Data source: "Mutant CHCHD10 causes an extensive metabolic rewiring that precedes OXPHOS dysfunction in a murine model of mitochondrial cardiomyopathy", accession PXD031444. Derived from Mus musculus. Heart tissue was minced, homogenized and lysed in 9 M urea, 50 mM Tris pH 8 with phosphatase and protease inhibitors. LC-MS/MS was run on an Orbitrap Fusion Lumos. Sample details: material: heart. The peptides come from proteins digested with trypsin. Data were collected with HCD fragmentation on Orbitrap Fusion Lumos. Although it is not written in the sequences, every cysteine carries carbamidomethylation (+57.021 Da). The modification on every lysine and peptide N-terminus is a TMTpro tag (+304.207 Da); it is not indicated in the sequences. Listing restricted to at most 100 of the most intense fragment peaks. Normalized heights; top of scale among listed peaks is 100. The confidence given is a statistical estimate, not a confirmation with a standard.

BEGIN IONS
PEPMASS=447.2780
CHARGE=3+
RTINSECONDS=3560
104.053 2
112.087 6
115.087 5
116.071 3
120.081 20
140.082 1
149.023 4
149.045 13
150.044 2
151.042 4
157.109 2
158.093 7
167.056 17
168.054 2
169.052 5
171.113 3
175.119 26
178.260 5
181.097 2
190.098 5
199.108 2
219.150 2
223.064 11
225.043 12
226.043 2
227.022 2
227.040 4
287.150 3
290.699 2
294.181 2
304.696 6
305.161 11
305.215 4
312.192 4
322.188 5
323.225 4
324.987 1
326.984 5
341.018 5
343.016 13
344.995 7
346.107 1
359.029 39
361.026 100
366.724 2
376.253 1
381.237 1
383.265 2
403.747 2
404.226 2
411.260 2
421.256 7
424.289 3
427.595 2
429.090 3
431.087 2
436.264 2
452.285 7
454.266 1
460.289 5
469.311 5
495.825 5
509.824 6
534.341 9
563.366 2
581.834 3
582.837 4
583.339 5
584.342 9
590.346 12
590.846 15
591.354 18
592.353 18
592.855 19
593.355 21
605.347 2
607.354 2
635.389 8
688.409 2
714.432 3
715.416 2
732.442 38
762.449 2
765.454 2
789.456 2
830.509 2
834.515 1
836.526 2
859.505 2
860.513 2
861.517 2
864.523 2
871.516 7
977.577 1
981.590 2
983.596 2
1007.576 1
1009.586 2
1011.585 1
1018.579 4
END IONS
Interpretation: FRPTLVFR
ID confidence: 0.99
Other candidates: none
Modifications: only the fixed ones
Molecular formula: C58[13C]7H103N15[15N]2O13
Mass error: +1.9 ppm
Matched intensity: 33%
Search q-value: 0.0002
Source protein: 4-aminobutyrate aminotransferase, mitochondrial (Abat, P61922)
Precursor neutral mass: 1338.812 Da
What each peak is: 112.087 (imm(R-17)), 120.081 (imm(F)), 157.109 (y(1)-18), 158.093 (y(1)-17), 175.119 (y(1)), 294.181 (int. PTL-18), 304.696 (b(2)^2), 305.161 (y(2)-17), 305.215 (intact tag), 312.192 (int. PTL), 322.188 (y(2)), 366.724 (y(6)^2), 403.747 (b(4)^2), 404.226 (y(3)-17), 411.260 (int. PTLV), 421.256 (y(3)), 424.289 (a(1)), 436.264 (y(7)-17^2), 452.285 (b(1)), 460.289 (b(5)^2), 509.824 (b(6)^2), 534.341 (y(4)), 591.354 (b(2)-17), 635.389 (y(5)), 688.409 (b(3)-17), 714.432 (y(6)-18), 715.416 (y(6)-17), 732.442 (y(6)), 789.456 (b(4)-17), 871.516 (y(7)-17)